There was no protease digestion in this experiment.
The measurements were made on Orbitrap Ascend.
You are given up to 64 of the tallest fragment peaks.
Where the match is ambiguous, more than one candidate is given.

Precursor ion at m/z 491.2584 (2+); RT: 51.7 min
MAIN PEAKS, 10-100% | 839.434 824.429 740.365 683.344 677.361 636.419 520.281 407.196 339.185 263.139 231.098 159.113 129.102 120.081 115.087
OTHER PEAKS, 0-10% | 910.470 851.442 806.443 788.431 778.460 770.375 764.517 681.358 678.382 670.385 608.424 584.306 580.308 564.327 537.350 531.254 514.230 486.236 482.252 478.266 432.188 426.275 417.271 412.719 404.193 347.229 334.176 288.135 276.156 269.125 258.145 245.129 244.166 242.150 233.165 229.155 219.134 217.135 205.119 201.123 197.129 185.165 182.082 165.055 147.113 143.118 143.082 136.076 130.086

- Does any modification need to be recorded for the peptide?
  None to report.

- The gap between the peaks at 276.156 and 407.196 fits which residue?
  For a gap of 131.040, the match is methionine (M), with residue mass 131.040.

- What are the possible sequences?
  AAVGYIMEK
ID confidence: 99%
Alternatives: none close

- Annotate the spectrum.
  a2 at 115.087, y1-H2O at 129.102, y1-NH3 at 130.086, imm Y at 136.076, b2 at 143.082, y1 at 147.113, b3 at 242.150, y2-H2O at 258.145, y2 at 276.156, int GYI at 334.176, y3 at 407.196, precursor-H2O++ at 482.252, y4 at 520.281, y5 at 683.344, y6 at 740.365, y7 at 839.434, y8 at 910.470

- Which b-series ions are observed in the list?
  b2 and b3.

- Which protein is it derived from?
  Translation initiation factor eIF2B subunit alpha (EIF2B1, Q14232), residues 181 to 189.

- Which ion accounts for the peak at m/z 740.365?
  Identity of m/z 740.365: y6 - the last 6 residues (GYIMEK), charge 1+.

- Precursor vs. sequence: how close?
  Calculation gives m/z 491.2573, hence an error of +2.2 ppm.